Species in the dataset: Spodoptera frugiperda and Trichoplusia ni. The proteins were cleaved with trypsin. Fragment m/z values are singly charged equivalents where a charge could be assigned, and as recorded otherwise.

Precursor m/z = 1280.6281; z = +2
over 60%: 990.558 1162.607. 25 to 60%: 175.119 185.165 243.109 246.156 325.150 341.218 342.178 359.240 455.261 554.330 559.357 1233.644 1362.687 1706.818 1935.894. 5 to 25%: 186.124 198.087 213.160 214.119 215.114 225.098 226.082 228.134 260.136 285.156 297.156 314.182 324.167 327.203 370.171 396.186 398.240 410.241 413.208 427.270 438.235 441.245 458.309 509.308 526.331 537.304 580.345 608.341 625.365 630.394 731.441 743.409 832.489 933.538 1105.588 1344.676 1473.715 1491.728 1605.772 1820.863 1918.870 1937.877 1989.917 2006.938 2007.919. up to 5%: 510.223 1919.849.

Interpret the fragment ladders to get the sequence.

The neutral mass calculated from the precursor m/z 1280.6281 and charge 2+ is 2559.242 Da.

y fragments, read from the C-terminus, starting with one water and one proton (19.018):
y1 175.119: +156.101 = R
y2 246.156: +71.037 = A
y3 359.240: +113.084 = L/I
y4 458.309: +99.069 = V
y5 559.357: +101.048 = T
y6 630.394: +71.037 = A
y7 731.441: +101.047 = T
y8 832.489: +101.048 = T
y9 933.538: +101.049 = T
y10 990.558: +57.020 = G
y11 1105.588: +115.030 = D
y12 1162.607: +57.019 = G
y13 1233.644: +71.037 = A
y14 1362.687: +129.043 = E
y15 1491.728: +129.041 = E
y16 1605.772: +114.044 = N
y17 1706.818: +101.046 = T
y18 1820.863: +114.045 = N
y19 1935.894: +115.031 = possibly D
y20 2006.938: +71.044 = A
Remaining mass between the last y ion and MH+: 553.31 = a gap of unknown composition

b series from the N-terminal end, starting value H+ (1.007):
b2 213.160: +212.153 = a mass that would fit L/I + V
b3 341.218: +128.058 = Q
b4 455.261: +114.043 = N
b5 554.330: +99.069 = V
b6 625.365: +71.035 = A

Combined: {212.153}QNVA{115.031}NTNEEAGDGTTTATVLAR. These steps give only the mass of each gap. Read L as L or I.

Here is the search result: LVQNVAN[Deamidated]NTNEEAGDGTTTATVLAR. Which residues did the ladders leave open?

Gap 212.153 -> LV (212.152)
Gap 115.031 -> N[Deamidated] (115.027)
Peptide mass: 2559.241 Da (calculated).

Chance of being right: 90%
Competing matches: LVQNVANN[Deamidated]TNEEAGDGTTTATVLAR (confidence 10%)
Interpreted peaks, assuming the first:
990.56  y10
1162.61  y12
1233.64  y13
243.11  internal-QN
342.18  internal-VQN
359.24  y3
455.26  b4
554.33  b5
175.12  y1
341.22  b3
1362.69  y14
559.36  y5
1935.89  y19
246.16  y2
1706.82  y17
185.17  a2
1820.86  y18
1605.77  y16
630.39  y6
832.49  y8
213.16  b2
458.31  y4
731.44  y7
1491.73  y15
537.30  b5-NH3
438.24  b4-NH3
214.12  internal-NV
1105.59  y11
2006.94  y20
228.13  internal-VQ
285.16  internal-NVA
441.25  internal-VQNV
608.34  b6-NH3
625.37  b6
186.12  internal-NV-CO
933.54  y9
1344.68  y14-H2O
1989.92  y20-NH3
215.11  internal-QN-CO
1473.72  y15-H2O
427.27  a4
1918.87  y19-NH3